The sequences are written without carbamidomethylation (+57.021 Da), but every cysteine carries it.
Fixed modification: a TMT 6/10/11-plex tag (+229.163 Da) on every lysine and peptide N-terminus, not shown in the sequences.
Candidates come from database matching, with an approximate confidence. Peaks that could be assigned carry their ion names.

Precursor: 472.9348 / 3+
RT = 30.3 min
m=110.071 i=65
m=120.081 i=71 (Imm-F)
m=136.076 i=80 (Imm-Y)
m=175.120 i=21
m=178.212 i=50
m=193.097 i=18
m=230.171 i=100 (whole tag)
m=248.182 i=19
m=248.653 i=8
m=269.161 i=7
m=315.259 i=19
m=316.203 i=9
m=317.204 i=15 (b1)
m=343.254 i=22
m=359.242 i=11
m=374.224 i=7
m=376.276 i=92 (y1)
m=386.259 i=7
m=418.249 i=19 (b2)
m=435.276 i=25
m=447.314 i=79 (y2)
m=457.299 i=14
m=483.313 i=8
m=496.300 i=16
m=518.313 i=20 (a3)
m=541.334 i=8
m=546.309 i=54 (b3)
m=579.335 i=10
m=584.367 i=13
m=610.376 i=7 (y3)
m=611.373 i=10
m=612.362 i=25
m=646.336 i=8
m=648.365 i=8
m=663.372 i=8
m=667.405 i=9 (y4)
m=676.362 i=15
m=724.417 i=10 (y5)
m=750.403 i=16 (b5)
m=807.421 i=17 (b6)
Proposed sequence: STQFGGYAK - 99%
Chemical formula: C59[13C]8H103N13[15N]2O18 | Calculated mass: 1415.7815 Da | Precursor mass error: +0.8 ppm | Matched intensity: 58% | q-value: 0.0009 | Protein: Heme-binding protein 1 (Hebp1, Q9R257) | Species: Mus musculus | Neutral mass: 1415.783 Da | Order taken from the database: none

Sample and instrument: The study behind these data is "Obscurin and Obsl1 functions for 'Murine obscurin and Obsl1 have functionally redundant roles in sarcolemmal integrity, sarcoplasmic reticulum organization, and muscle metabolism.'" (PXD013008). The material is from Mus musculus. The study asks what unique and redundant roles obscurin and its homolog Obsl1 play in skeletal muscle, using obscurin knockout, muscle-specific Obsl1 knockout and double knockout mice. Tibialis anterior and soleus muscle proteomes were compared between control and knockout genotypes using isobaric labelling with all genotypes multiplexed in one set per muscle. Recorded for this sample: run type: fraction series; material: soleus muscle. The proteins were cleaved with trypsin. How were the spectra acquired? On LTQ Orbitrap Elite, using HCD.